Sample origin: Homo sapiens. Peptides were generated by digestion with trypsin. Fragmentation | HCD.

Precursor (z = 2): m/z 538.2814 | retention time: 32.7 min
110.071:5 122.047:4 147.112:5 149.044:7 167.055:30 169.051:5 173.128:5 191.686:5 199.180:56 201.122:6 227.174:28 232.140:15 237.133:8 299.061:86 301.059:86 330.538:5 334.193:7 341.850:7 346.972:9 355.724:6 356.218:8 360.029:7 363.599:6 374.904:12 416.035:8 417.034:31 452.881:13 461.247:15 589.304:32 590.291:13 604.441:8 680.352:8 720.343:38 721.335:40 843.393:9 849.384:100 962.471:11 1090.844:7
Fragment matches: 232.140 = y2 +GR; 461.247 = y4 +TQ; 589.304 = y5 +Q; 720.343 = y6 +M; 849.384 = y7 +Q(deam); 962.471 = y8 +L; 227.174 = b2 +LL; 356.218 = b3 +Q(deam); 199.180 = a2
Likeliest peptide: LLQ(deam)MQTQGR [98%]
PTMs: deamidation on Q3
Formula: C44H78N14O15S
Monoisotopic mass: 1074.5492 Da
Error: -0.9 ppm
Explained intensity: 41%
Cleavages seen: 6 of 8
Species: Homo sapiens